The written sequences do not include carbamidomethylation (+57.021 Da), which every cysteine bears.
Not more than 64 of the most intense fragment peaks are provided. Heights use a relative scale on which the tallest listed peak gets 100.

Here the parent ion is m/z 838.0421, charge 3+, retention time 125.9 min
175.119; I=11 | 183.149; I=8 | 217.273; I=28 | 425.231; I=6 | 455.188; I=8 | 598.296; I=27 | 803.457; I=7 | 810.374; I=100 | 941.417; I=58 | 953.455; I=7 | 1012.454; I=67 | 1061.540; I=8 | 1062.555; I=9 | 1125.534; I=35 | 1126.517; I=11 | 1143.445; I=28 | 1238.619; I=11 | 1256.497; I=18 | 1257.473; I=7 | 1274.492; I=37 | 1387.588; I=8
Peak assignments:
- y_1, 175.119
- b_6-H2O, 455.188
- y_4, 598.296
- y_6, 810.374
- y_7, 941.417
- y_8, 1012.454
- y_9, 1125.534
- b_14, 1143.445
- y_10, 1238.619
- b_15, 1274.492
- b_16, 1387.588
Hits:
  GGTGAEPDTGDGAGMLLAMPDEFFR (90%)
Formula: C107H162N28O38S2
Monoisotopic mass: 2511.1046 Da
Error: -0.1 ppm
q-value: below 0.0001
Precursor neutral mass: 2511.104 Da

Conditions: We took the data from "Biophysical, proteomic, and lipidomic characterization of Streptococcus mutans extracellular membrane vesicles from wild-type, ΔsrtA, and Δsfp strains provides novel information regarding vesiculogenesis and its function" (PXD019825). organism=Streptococcus mutans serotype C. Sample details: material: cytoplasmic membrane; medium: Terleckyj defined medium; genotype: srtA deletion. The peptides come from proteins digested with trypsin. Instrument | Q Exactive HF.